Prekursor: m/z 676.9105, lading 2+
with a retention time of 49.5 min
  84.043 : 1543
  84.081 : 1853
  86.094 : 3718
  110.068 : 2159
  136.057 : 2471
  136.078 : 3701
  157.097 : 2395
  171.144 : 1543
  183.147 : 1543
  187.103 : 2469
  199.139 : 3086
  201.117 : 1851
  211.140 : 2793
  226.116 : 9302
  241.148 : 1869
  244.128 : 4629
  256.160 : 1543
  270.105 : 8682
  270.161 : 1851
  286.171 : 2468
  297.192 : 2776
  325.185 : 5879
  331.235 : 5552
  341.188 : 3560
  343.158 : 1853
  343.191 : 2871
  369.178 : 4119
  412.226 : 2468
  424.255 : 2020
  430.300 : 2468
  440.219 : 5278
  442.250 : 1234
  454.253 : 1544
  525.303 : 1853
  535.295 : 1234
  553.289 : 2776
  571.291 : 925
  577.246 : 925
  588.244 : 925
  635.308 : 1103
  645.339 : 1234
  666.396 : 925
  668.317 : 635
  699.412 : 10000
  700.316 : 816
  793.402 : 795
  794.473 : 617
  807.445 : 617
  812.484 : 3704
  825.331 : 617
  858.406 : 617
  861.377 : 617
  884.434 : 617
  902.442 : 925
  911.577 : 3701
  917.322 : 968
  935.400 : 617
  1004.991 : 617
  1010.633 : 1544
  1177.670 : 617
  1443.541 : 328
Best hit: GVSVVVLPGDVALK
Est. probability: 99%
PTMs: none | Chemical formula: C62H109N15O18 | Neutral mass: 1351.806 Da | Order taken from the database: G1-V2, P8-D10, A12-K14
Fragment assignments:
| m/z | ion |
|---|---|
| 84.081 | imm(K-NH3) |
| 86.094 | imm(L/I) |
| 157.097 | b2 |
| 183.147 | internal LP-CO |
| 187.103 | internal VS |
| 199.139 | internal VV |
| 211.140 | internal LP |
| 226.116 | b3-H2O |
| 244.128 | b3 |
| 270.105 | internal PGD |
| 286.171 | internal VSV |
| 325.185 | b4-H2O |
| 331.235 | y3 |
| 341.188 | y7-H2O 2+ |
| 343.158 | internal GDVA |
| 343.191 | b4 |
| 369.178 | internal PGDV |
| 424.255 | b5-H2O |
| 430.300 | y4 |
| 440.219 | internal PGDVA |
| 442.250 | b5 |
| 553.289 | internal PGDVAL |
| 699.412 | y7 |
| 794.473 | y8-H2O |
| 812.484 | y8 |
| 911.577 | y9 |
| 1010.633 | y10 |

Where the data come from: Phosphoproteomic-style LC-MS/MS runs of what is probably Klebsiella pneumoniae, with peptides enriched by hydroxy acid-modified metal oxide chromatography (HAMMOC). Runs include enriched samples, a precipitate fraction and a magA-labelled sample set, each in duplicate. The digest was prepared with trypsin.